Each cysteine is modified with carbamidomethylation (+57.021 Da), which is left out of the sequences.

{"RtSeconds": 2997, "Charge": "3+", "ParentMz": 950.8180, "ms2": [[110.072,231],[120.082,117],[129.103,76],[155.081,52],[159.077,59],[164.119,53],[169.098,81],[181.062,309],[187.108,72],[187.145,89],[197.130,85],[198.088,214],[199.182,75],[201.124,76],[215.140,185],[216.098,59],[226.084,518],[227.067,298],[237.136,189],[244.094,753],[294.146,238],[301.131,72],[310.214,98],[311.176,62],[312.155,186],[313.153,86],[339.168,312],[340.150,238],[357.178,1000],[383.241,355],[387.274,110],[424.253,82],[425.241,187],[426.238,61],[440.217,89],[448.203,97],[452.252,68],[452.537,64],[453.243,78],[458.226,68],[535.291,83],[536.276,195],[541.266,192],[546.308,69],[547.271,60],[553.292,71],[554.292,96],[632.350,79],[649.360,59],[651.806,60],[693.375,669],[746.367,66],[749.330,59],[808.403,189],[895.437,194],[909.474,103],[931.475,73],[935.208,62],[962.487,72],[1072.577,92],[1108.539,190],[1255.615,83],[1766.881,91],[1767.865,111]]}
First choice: QDIITLQDPTNLDKFNVSN[Deamidated]FYHVK (highly likely, 90%)
Modifications: deamidation on N19; Elemental formula: C129H196N32O41; Mass error: +3.0 ppm; Bond coverage: 10 of 23; Precursor neutral mass: 2849.432 Da
Peak identities: {"110.072": "immonium H", "120.082": "immonium F", "129.103": "y1-H2O", "169.098": "internal VS-H2O", "187.108": "internal VS", "187.145": "internal IT-CO", "197.130": "internal IT-H2O", "215.140": "internal IT", "216.098": "a2", "226.084": "b2-H2O", "227.067": "b2-NH3", "237.136": "internal HV", "244.094": "b2", "301.131": "internal YH", "313.153": "internal PTN", "339.168": "b3-H2O", "340.150": "b3-NH3", "357.178": "b3", "383.241": "y3", "426.238": "internal PTNL", "448.203": "internal FYH", "452.252": "b4-H2O", "458.226": "internal TLQD", "541.266": "internal PTNLD", "546.308": "y4", "547.271": "internal FYHV", "693.375": "y5", "808.403": "y6", "895.437": "y7", "909.474": "b8-H2O", "962.487": "y16++", "1108.539": "y9", "1255.615": "y10"}

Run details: The sample was obtained from Homo sapiens. The digest was prepared with trypsin. Fragmentation was done with HCD.